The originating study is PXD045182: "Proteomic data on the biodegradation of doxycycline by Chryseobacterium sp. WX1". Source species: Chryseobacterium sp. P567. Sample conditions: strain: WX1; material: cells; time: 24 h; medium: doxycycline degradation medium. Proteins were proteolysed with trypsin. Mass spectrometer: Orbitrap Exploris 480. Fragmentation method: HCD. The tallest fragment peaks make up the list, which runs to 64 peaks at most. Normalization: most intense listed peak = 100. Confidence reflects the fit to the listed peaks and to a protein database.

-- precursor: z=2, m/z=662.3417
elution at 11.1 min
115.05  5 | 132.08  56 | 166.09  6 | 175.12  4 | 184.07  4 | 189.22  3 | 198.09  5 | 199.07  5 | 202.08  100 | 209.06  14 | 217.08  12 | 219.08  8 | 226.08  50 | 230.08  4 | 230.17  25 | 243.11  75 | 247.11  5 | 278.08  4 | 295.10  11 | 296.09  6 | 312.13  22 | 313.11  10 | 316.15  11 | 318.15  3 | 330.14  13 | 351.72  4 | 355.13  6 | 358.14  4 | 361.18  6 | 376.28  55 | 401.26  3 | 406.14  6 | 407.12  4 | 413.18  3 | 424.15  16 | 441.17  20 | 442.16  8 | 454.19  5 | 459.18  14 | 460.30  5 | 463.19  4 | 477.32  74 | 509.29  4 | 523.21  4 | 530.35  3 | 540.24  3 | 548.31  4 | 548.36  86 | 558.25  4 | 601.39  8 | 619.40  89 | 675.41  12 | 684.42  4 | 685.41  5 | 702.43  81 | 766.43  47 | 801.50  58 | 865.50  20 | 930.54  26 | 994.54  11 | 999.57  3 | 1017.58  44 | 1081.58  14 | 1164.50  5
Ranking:
1. NQSEVM(ox)AATK(tmt) - 0.99
Mods: oxidation on M6 and a TMT 6/10/11-plex tag on K10
Formula: C51[13C]4H95N14[15N]O20S
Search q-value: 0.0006
Order not fixed by the main ion series: N1-Q2
Interpreted peaks: y1 = 376.28, y2 = 477.32, y3 = 548.36, y4 = 619.40, y5 = 766.43, y6 = 865.50, y7 = 994.54, y8 = 1081.58, b2 = 243.11, b3 = 330.14, b4 = 459.18, b5 = 558.25, y3-H2O = 530.35, y4-H2O = 601.39, y5-CH4SO = 702.43, y6-CH4SO = 801.50, y7-CH4SO = 930.54, y8-CH4SO = 1017.58, b2-NH3 = 226.08, b3-H2O = 312.13, b3-NH3 = 313.11, b4-H2O = 441.17, b4-NH3 = 442.16, b5-H2O = 540.24, int. SE-H2O = 199.07, int. SE = 217.08, int. M(ox)A = 219.08, int. VM(ox) = 247.11, int. SEV = 316.15, int. VM(ox)A = 318.15, int. SEVM(ox) = 463.19, tag ion = 230.17